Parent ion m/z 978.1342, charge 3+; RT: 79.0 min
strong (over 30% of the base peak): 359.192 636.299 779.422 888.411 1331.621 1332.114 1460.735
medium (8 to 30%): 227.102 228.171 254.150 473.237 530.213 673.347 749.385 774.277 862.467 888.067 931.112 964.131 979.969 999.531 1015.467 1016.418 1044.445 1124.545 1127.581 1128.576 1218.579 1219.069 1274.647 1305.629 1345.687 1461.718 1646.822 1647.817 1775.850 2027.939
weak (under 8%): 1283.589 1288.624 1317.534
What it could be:
1. [+43.0058]-VKPESTDEDLESVDAFQHLIYNPDK (99%)
Monoisotopic mass: 2931.3774 Da
Precursor mass error: +1.1 ppm
Intensity explained: 63%
From protein: Zinc finger protein 644 (ZNF644, Q9H582)
Taxon: Homo sapiens
Order not shown by the fragments: V1-K2, P3-E4, S5-T6, D7-D9, S12-V13, P23-K25
Peak labels: 227.102 -> internal PE, 254.150 -> b2-NH3, 359.192 -> y3, 473.237 -> y4, 530.213 -> internal PESTD, 636.299 -> y5, 673.347 -> y11^2+, 749.385 -> y6, 862.467 -> y7, 999.531 -> y8, 1044.445 -> b9, 1124.545 -> y19^2+, 1127.581 -> y9, 1128.576 -> y9 isotope, 1218.579 -> y21^2+, 1274.647 -> y10, 1331.621 -> y23^2+, 1332.114 -> y23^2+ isotope, 1345.687 -> y11, 1460.735 -> y12, 1646.822 -> y14, 1647.817 -> y14 isotope, 1775.850 -> y15

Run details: This sample is of Homo sapiens origin. Cleavage enzyme: trypsin. These are HCD spectra.